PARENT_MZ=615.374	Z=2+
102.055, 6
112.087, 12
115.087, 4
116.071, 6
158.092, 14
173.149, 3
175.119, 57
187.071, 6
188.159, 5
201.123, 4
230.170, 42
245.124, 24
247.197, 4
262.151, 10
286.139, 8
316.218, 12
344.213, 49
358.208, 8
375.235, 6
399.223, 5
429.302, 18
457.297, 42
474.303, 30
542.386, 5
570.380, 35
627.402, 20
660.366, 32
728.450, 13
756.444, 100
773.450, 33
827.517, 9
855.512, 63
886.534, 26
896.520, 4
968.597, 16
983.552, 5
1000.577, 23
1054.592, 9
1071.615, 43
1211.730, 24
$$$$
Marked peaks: 175.119 = y1, 262.151 = y2, 375.235 = y3, 474.303 = y4, 660.366 = y6, 773.450 = y7, 886.534 = y8, 344.213 = b1, 457.297 = b2, 570.380 = b3, 627.402 = b4, 756.444 = b5, 855.512 = b6, 968.597 = b7, 158.092 = y1-NH3, 245.124 = y2-NH3, 358.208 = y3-NH3, 316.218 = a1, 429.302 = a2, 542.386 = a3, 728.450 = a5, 827.517 = a6, 187.071 = int. GE, 201.123 = int. IS, 286.139 = int. GEV, 399.223 = int. IGEV, 102.055 = immonium E, 112.087 = immonium R-NH3, 230.170 = cleaved tag
Best hit: (tmt)-NLIGEVISR (confidence 0.99)
Monoisotopic mass: 1228.7342 Da
Share of listed intensity explained: 84%
Bonds covered: 8 of 8

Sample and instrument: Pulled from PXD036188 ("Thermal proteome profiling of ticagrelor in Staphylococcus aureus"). Derived from Staphylococcus aureus. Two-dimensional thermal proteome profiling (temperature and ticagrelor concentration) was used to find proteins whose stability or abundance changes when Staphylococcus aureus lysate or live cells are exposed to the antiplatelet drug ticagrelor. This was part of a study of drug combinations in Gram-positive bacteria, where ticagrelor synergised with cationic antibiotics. Experimental condition: tmt mix: ticagrelor doses and temperatures (2D thermal proteome profiling). The peptides result from digestion with trypsin. Data were collected on Q Exactive.